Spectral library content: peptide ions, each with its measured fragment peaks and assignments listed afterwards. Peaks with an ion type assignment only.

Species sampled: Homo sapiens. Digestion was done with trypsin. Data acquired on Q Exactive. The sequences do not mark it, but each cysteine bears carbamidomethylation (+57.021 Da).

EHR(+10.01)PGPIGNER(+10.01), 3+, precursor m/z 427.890
102.055 14 a1+
110.071 26 immonium H
155.081 8 int PG
167.117 7 y1-H2O+
172.072 9 int GN
185.127 41 y1+
249.098 16 b2-H2O+
285.145 43 b5-H2O++
304.176 6 int HR(+10.01)
333.669 9 b6-H2O++
342.678 6 b6++
348.188 10 y6++
384.876 19 y10+++
415.207 29 b3-H2O+
485.234 100 y4+
499.268 8 y9-H2O++
508.281 21 y9++
569.281 81 b5-H2O+
576.806 6 y10++
577.310 7 y10++ iso1
587.291 15 b5+
598.319 30 y5+
695.369 8 y6+
752.390 11 y7+
849.441 8 y8+
P(correct): 0.99

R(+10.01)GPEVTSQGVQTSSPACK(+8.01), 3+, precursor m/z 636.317
137.116 12 y1-H2O+
155.127 15 y1+
185.091 12 y3-NH3++
198.086 10 int SQ-H2O
216.099 13 int SQ
273.119 13 int SQG
297.150 14 y2-H2O+
315.158 58 y2+
325.679 12 b6++
329.128 13 int PAC
434.708 19 y8-H2O++
450.233 38 b4+
461.735 26 b9++
483.250 99 y4+
521.311 12 a5+
549.298 30 b5+
570.280 21 y5+
632.342 12 b6-H2O+
650.350 23 b6+
657.314 29 y6+
737.388 17 b7+
758.364 31 y7+
865.441 16 b8+
868.416 15 y8-H2O+
869.396 30 y8-NH3+
886.424 33 y8+
894.472 15 a9+
922.458 100 b9+
993.534 33 a10+
1021.532 25 b10+
P(correct): 0.99

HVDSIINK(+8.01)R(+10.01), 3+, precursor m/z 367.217
86.097 100 immonium L/I
87.055 3 immonium N
110.071 41 immonium H
185.128 28 y1+
209.140 11 a2+
237.135 14 b2+
274.686 3 y4++
321.237 9 y2+
334.151 6 b3-H2O+
352.162 7 b3+
418.253 5 y3-NH3+
421.184 8 b4-H2O+
435.280 25 y3+
439.196 11 b4+
524.284 3 a5+
534.267 6 b5-H2O+
548.364 16 y4+
552.280 2 b5+
P(correct): 0.99

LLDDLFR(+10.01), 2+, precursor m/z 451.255
86.096 100 immonium L/I
120.081 4 immonium F
185.127 8 y1+
199.181 28 a2+
227.176 4 b2+
445.278 9 y3+
560.310 4 y4+
675.338 13 y5+
788.413 3 y6+
P(correct): 0.99